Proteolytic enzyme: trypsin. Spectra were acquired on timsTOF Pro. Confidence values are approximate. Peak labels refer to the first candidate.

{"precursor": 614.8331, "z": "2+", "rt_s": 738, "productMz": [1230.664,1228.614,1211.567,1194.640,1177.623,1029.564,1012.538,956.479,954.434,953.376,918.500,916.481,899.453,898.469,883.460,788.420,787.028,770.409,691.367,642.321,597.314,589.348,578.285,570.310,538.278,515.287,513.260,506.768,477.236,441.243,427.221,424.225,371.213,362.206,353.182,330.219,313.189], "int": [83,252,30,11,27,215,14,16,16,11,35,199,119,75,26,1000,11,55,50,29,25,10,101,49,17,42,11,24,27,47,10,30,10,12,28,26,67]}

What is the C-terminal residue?
Lysine, symbol K.

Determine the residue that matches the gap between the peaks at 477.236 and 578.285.
The spacing of 101.049 matches threonine (T), whose residue mass is 101.048.

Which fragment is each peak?
362.21 (y3), 477.24 (y4), 578.29 (y5), 691.37 (y6), 788.42 (y7), 916.48 (y8), 1029.56 (y9), 515.29 (y9^2+), 313.19 (b3), 770.41 (y7-H2O), 898.47 (y8-H2O), 899.45 (y8-NH3), 1012.54 (y9-NH3), 506.77 (y9-NH3^2+), 570.31 (y10-H2O^2+), 424.23 (b4-NH3), 427.22 (int(PITD))

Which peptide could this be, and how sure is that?
AQLQPITDSQK - 0.99

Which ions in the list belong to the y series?
y3, y4, y5, y6, y7, y8 and y9.

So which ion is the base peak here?
m/z 788.420 represents y7, namely the last 7 residues (PITDSQK), charge 1+.

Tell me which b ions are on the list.
b3.

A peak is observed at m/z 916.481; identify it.
What appears at m/z 916.481 is y8, namely the last 8 residues (QPITDSQK), charge 1+.